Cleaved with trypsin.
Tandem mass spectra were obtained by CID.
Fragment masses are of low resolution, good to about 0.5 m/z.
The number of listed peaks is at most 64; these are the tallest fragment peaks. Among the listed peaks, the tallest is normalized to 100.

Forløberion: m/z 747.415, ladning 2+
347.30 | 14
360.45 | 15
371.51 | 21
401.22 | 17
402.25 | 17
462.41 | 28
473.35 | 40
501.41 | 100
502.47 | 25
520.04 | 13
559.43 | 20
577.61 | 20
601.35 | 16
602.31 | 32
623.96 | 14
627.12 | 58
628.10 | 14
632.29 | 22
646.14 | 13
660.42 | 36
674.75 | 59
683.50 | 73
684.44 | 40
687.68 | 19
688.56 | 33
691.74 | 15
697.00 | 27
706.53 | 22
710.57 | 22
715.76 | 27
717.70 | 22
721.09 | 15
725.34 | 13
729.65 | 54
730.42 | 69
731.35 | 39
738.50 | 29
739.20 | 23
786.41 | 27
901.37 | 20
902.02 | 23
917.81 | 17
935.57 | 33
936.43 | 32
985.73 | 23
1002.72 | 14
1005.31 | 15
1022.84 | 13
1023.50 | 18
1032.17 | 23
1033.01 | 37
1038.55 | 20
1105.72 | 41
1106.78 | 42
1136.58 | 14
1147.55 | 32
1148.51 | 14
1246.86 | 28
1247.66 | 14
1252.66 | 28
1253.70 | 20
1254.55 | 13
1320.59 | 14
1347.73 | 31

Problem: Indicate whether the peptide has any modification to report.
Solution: No, none.

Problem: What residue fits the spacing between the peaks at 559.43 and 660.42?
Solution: The separation is 100.99, consistent with threonine (T) at residue mass 101.05.

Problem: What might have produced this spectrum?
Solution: {"KLFGLTKEDDVTK": 0.99}

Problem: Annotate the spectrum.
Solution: y3 (347.30), y4 (462.41), y5 (577.61), y6 (706.53), y8 (935.57), y10 (1105.72), y11 (1252.66), y11++ (627.12), y12++ (683.50), b5 (559.43), b6 (660.42), b8 (917.81), b10 (1147.55), b11 (1246.86), b12 (1347.73), b12++ or y12-H2O++ (674.75), p-H2O++ (738.50), b10 13C (1148.51), y11 13C (1253.70)

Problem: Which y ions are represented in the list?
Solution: y3, y4, y5, y6, y8, y10, y11 and y12.

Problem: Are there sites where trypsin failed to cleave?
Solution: The enzyme failed to cut after K1 and K7, giving a count of 2.